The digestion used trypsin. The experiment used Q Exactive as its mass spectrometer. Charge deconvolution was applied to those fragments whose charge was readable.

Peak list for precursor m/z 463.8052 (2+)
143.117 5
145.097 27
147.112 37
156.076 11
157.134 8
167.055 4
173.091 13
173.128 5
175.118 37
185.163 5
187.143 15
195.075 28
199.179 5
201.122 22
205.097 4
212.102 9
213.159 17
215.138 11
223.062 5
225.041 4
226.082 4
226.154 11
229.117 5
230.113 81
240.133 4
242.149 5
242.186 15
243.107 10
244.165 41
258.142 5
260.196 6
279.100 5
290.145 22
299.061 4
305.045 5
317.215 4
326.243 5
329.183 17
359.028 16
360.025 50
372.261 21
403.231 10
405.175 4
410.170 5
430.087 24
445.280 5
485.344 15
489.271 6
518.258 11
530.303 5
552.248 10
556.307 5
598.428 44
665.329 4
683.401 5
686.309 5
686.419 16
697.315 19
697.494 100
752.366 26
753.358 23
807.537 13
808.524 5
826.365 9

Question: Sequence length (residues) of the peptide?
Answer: Length: 8 residues.

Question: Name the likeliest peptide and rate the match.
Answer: TQVLIKPK
Probability correct: 99%

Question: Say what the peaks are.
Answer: 147.112 y(1) | 244.165 y(2) | 372.261 y(3) | 485.344 y(4) | 598.428 y(5) | 697.494 y(6) | 230.113 b(2) | 329.183 b(3) | 226.154 y(2)-18 | 808.524 y(7)-17 | 212.102 b(2)-18 | 326.243 int. VLI